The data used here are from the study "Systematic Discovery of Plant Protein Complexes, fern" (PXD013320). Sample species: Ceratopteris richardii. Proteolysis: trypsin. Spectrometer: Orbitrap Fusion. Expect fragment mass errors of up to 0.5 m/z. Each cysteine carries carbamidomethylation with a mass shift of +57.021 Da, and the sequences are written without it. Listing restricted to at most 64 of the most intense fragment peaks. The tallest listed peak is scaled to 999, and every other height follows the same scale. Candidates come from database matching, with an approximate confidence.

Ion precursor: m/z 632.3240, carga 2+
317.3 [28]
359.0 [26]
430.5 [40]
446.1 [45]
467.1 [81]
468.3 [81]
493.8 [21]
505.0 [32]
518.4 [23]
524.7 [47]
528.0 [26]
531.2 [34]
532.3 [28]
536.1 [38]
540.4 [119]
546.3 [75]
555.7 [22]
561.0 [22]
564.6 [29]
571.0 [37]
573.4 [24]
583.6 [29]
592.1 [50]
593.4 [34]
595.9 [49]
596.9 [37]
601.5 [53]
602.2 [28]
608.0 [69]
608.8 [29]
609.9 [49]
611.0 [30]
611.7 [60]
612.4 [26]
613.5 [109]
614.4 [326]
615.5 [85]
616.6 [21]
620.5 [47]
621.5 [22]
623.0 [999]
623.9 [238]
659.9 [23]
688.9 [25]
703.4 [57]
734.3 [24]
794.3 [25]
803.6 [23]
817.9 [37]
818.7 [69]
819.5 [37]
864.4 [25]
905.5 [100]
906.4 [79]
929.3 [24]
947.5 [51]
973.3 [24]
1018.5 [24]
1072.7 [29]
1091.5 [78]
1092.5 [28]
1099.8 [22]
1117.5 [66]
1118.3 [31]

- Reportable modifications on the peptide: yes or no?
  None to report.

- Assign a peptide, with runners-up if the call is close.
  ATDASDSSVIAVK
Match confidence: 99%

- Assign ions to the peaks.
  317.3 (y3), 359.0 (b4), 623.0 (parent-H2O 2+), 703.4 (y7), 905.5 (y9), 929.3 (b10-H2O), 947.5 (b10), 1018.5 (b11), 1091.5 (y11), 1092.5 (y11 isotope), 1117.5 (b12), 1118.3 (b12 isotope)

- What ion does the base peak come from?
  The signal at m/z 623.0 corresponds to parent-H2O 2+, namely the whole peptide after loss of water.

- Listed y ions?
  y3, y7, y9 and y11.